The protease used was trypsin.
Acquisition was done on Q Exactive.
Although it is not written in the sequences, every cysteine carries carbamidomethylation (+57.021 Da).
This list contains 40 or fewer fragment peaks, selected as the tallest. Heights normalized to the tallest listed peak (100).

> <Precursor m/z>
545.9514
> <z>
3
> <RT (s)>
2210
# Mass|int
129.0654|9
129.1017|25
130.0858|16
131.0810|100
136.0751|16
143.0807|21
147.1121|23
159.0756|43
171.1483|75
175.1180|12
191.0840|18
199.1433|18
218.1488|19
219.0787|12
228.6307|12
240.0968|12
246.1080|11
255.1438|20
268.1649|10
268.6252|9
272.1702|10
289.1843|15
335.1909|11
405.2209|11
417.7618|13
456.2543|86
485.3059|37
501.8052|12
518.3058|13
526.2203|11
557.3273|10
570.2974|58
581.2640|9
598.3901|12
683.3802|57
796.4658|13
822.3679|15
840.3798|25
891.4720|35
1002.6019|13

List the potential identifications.
SASMEQPAHVIPVAAK
How sure: very high

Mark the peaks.
y(1)-18 129.1017
y(1)-17 130.0858
a(2) 131.0810
y(1) 147.1121
b(2) 159.0756
y(2) 218.1488
b(3) 246.1080
int(PVA) 268.1649
y(3) 289.1843
int(PAHV) 405.2209
y(8)^2 417.7618
y(5) 485.3059
y(10)^2 501.8052
int(PAHVI) 518.3058
y(11)-17^2 557.3273
y(6) 598.3901
y(10) 1002.6019
Likely co-fragmented peptide: EGKGDGPAGAILNPSPR, charge 3, m/z 545.95; its peaks: y(1) 175.1180, y(2) 272.1702, y(4) 456.2543, y(5) 570.2974, y(6) 683.3802, y(7) 796.4658, b(10) 840.3798